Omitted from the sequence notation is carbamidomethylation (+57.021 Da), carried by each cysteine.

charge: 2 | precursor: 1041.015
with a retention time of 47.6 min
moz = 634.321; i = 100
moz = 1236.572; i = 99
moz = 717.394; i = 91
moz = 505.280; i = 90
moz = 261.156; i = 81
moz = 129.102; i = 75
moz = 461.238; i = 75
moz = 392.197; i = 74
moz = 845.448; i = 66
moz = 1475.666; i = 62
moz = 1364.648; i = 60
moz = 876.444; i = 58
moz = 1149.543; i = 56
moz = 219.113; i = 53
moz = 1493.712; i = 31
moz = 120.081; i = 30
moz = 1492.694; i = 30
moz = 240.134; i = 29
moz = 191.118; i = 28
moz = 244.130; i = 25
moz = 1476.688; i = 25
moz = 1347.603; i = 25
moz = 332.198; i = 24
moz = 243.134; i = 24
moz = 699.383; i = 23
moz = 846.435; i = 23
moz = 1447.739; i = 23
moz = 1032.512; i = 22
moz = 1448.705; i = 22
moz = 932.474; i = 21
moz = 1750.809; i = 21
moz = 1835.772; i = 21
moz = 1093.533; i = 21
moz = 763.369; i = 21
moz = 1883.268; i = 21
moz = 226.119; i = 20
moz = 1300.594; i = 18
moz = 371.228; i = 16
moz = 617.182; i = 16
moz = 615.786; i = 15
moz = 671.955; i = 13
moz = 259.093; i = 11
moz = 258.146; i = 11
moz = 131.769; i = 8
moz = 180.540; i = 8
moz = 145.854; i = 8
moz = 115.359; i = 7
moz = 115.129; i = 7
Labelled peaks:
261.156,y2 +NK
392.197,y3 +M
505.280,y4 +L
634.321,y5 +E
763.369,y6 +E
876.444,y7 +L
1149.543,y10 +GSE
1236.572,y11 +S
1364.648,y12 +Q
1492.694,y13 +Q
219.113,b2 +AF
332.198,b3 +L
461.238,b4 +E
717.394,b6 +KQ
845.448,b7 +Q
932.474,b8 +S
129.102,y1-H2O
244.130,y2-NH3
1347.603,y12-NH3
1475.666,y13-NH3
699.383,b6-H2O
191.118,a2
1032.512,prec-NH3(2+)
240.134,int. EK-H2O
243.134,int. LE
258.146,int. EK
259.093,int. EE
371.228,int. LEK
120.081,immonium F
Putative peptide: AFLEKQQSGSELEELMNK, 99%
Chemical formula: C89H145N23O32S
Calculated mass: 2080.0147 Da
Share of listed intensity explained: 81%
From protein: Epidermal growth factor receptor kinase substrate 8-like protein 2 (EPS8L2, Q9H6S3)
Protein positions: 686-703
Residues whose order the peaks leave open: A1-F2, G9-E11, N17-K18

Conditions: Sample source (organism): Homo sapiens. Protease used: trypsin. Acquired with HCD fragmentation.